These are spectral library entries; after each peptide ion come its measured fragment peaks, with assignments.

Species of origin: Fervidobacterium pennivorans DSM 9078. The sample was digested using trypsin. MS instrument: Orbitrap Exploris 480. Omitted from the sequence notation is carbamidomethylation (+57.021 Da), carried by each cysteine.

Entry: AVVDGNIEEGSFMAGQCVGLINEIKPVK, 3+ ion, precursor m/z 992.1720
120.08 | 1356 = imm. F / 129.10 | 1300 = y1-H2O / 143.12 | 10000 = a2 / 147.11 | 1496 = y1
169.13 | 794 = internal PV-CO / 171.11 | 9488 = b2 / 172.07 | 539 = internal GN / 175.12 | 1297
197.13 | 1324 = internal PV / 215.10 | 1051 = internal VD / 225.16 | 774 / 226.55 | 1352
244.09 | 928 = internal NE / 270.18 | 1342 = b3 / 272.12 | 558 = internal VDG / 287.10 | 1857 = internal DGN
343.23 | 6109 = y3 / 357.18 | 1011 = internal NIE / 385.20 | 670 = b4 / 386.17 | 1211 = internal VDGN
400.18 | 906 = internal DGNI / 440.17 | 677 / 457.20 | 550 / 471.33 | 2853 = y4
499.25 | 612 / 511.25 | 729 / 530.29 | 571 / 532.20 | 717
539.25 | 1159 = b6-NH3 / 556.27 | 1099 = b6 / 584.41 | 1014 = y5 / 652.33 | 625 = b7-NH3
669.36 | 1259 = b7 / 710.04 | 621 / 713.46 | 740 = y6 / 777.94 | 682 = y14²⁺
781.39 | 741 / 813.46 | 768 = y15²⁺ / 827.50 | 3128 = y7 / 878.98 | 734 = y16²⁺
925.12 | 609 / 940.58 | 2099 = y8 / 952.51 | 862 = y17²⁺ / 986.96 | 604
1024.54 | 1657 = y19²⁺ / 1053.65 | 548 / 1089.07 | 1188 / 1089.56 | 1647
1110.69 | 6302 = y10 / 1144.58 | 919 = y21-H2O²⁺ / 1153.58 | 2384 = y21²⁺ / 1209.72 | 2107
1210.09 | 674 / 1210.67 | 1221 / 1263.24 | 1124 / 1296.16 | 1037
1296.61 | 715 / 1353.13 | 795 / 1369.79 | 3043 = y12 / 1497.85 | 750 = y13
1554.87 | 3963 = y14 / 1625.91 | 2866 = y15 / 1756.96 | 1308 = y16 / 1758.92 | 615
Probability: 0.99